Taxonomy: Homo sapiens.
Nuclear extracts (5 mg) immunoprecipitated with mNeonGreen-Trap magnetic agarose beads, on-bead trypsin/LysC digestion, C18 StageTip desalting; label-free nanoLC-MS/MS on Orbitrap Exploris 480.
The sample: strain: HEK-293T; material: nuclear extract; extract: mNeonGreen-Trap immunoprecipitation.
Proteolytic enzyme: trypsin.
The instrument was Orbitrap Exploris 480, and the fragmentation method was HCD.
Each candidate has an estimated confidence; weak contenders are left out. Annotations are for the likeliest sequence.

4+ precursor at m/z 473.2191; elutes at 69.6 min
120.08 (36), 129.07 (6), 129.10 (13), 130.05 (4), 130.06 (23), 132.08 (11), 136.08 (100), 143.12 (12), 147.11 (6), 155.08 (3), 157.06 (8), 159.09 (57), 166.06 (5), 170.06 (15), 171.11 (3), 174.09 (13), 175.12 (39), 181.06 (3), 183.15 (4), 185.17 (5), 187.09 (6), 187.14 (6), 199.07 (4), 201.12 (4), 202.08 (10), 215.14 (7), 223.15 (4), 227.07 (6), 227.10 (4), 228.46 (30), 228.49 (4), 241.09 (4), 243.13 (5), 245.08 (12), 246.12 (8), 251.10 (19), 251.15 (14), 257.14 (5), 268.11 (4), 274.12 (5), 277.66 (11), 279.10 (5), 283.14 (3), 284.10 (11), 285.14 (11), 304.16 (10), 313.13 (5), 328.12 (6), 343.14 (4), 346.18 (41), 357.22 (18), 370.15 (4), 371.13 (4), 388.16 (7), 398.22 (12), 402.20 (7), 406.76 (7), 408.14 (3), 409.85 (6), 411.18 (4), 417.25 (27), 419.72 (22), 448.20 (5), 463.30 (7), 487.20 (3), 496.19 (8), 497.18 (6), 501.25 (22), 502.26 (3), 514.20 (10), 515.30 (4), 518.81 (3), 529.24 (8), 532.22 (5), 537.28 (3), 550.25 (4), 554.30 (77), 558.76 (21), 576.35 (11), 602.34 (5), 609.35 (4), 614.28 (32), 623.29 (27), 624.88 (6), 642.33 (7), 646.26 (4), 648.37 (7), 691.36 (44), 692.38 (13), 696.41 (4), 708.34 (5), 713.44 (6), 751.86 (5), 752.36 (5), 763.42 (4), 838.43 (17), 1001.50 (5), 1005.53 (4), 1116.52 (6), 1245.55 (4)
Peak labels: 120.08 [imm F] | 136.08 [imm Y] | 143.12 [internal GI-CO] | 159.09 [imm W] | 171.11 [internal GI] | 174.09 [a2] | 175.12 [y1] | 202.08 [b2] | 215.14 [internal IE-CO] | 223.15 [internal HL-CO] | 227.07 [internal ED-H2O] | 243.13 [internal IE] | 245.08 [internal ED] | 246.12 [internal SW-CO] | 251.10 [internal DY-CO] | 251.15 [internal HL] | 257.14 [internal FH-CO] | 274.12 [internal SW] | 277.66 [y4++] | 279.10 [internal DY] | 285.14 [internal FH] | 304.16 [y2] | 346.18 [y5++] | 370.15 [b3-H2O] | 371.13 [b3-NH3] | 388.16 [b3] | 408.14 [internal EDY] | 417.25 [y3] | 419.72 [y6++] | 448.20 [internal YFH] | 501.25 [y7++] | 514.20 [b5-H2O] | 532.22 [b5] | 537.28 [y4-NH3] | 550.25 [y8-NH3++] | 554.30 [y4] | 558.76 [y8++] | 614.28 [y9-H2O++] | 623.29 [y9++] | 691.36 [y5] | 708.34 [y11++] | 751.86 [y12++] | 752.36 [y12++ isotope] | 838.43 [y6] | 1001.50 [y7] | 1116.52 [y8] | 1245.55 [y9]
Possible identities:
* NSWSGIEDYFHHLER 0.99
Formula: C85H116N24O26
Theoretical neutral mass: 1888.8493 Da
Bonds covered: 13 of 14
Measured neutral mass: 1888.847 Da
Order not shown by the fragments: N1-S2